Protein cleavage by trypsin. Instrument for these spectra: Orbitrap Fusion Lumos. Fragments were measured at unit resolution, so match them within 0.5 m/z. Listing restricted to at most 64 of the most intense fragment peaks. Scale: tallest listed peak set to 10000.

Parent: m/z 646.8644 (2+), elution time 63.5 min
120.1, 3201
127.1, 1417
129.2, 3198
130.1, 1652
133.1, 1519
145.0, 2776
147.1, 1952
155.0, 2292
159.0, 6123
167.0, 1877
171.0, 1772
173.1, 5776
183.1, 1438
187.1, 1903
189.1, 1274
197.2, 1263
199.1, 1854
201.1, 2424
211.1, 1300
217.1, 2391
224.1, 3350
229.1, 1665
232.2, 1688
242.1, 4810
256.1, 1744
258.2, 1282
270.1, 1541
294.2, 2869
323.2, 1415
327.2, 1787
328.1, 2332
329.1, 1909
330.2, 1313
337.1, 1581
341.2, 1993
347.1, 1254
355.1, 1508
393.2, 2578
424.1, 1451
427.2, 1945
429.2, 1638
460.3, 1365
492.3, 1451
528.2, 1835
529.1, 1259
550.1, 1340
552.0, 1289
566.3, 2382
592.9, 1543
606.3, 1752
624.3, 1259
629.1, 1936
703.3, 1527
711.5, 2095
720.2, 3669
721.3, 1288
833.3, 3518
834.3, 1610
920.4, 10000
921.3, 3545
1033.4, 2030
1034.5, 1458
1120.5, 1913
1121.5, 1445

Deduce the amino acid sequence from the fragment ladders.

The precursor is at m/z 646.8644, its charge is 2+, and its neutral mass is 1291.714 Da.

Reading from the C-terminal end, the y series starts at water plus a proton (19.018):
y1 147.1: +128.1 = K/Q
y2 294.2: +147.1 = F
y3 393.2: +99.0 = V
y4 492.3: +99.1 = V
y5 606.3: +114.0 = N
y6 720.2: +113.9 = N
y7 833.3: +113.1 = L/I
y8 920.4: +87.1 = S
y9 1033.4: +113.0 = L/I
y10 1120.5: +87.1 = S
From the end of the y ladder to the whole peptide (MH+): 172.2 = tentatively A + T, or D + G, order unknown

Start at 1.007 (a proton) and follow the b series from the N-terminus:
b2 173.1: +172.1 = tentatively A + T, or D + G, order unknown
b? 460.3: +287.2 = tentatively M + R, or T + W, order unknown

Result: <gap 172.1>SLSLNNVVF(K/Q), incomplete where a mass is shown. L stands for leucine or isoleucine, which have the same mass.

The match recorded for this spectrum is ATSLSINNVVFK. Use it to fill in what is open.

172.1: AT, 172.085 by calculation
Whole peptide: calculated 1291.714 Da, measured 1291.714.

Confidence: 0.99
Ions assigned: 120.1 imm(F) | 129.2 y1-H2O | 145.0 a2 | 147.1 y1 | 155.0 b2-H2O | 173.1 b2 | 232.2 a3 | 242.1 b3-H2O | 294.2 y2 | 355.1 b4-H2O | 393.2 y3 | 460.3 b5 | 492.3 y4 | 606.3 y5 | 720.2 y6 | 721.3 y6 13C | 833.3 y7 | 834.3 y7 13C | 920.4 y8 | 921.3 y8 13C | 1033.4 y9 | 1034.5 y9 13C | 1120.5 y10 | 1121.5 y10 13C